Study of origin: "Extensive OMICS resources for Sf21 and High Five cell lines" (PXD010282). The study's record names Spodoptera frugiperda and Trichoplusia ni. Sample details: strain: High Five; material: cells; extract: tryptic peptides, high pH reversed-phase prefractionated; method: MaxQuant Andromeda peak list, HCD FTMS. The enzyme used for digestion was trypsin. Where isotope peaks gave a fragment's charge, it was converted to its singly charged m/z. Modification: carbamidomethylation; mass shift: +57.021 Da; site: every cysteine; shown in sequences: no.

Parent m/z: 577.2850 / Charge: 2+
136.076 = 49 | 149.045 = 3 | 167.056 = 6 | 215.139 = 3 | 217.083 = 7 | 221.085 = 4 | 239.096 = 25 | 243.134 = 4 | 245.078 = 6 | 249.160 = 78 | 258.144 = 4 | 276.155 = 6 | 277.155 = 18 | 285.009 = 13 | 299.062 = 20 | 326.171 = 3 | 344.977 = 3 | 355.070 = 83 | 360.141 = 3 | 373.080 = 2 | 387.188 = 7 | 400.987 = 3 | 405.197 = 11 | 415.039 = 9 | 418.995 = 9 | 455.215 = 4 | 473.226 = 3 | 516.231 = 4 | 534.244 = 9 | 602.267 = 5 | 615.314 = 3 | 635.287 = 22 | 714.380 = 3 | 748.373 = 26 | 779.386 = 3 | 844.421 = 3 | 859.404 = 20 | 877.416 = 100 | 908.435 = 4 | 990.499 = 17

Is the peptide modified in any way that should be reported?
Negative.

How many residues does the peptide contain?
Residues: 9.

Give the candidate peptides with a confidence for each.
YIELTEEEK
Confidence in the match: 99%
Alternative assignments: none

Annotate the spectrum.
136.076 -> Imm-Y, 215.139 -> int(LT), 243.134 -> int(IE), 249.160 -> a(2), 258.144 -> y(2)-H2O, 276.155 -> y(2), 277.155 -> b(2), 360.141 -> int(TEE), 387.188 -> y(3)-H2O, 405.197 -> y(3), 473.226 -> int(ELTE), 516.231 -> y(4)-H2O, 534.244 -> y(4), 635.287 -> y(5), 748.373 -> y(6), 859.404 -> y(7)-H2O, 877.416 -> y(7), 990.499 -> y(8)

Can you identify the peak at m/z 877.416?
You are looking at y(7) at m/z 877.416, which corresponds to the last 7 residues (ELTEEEK), charge 1+.

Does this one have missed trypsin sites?
Zero missed sites.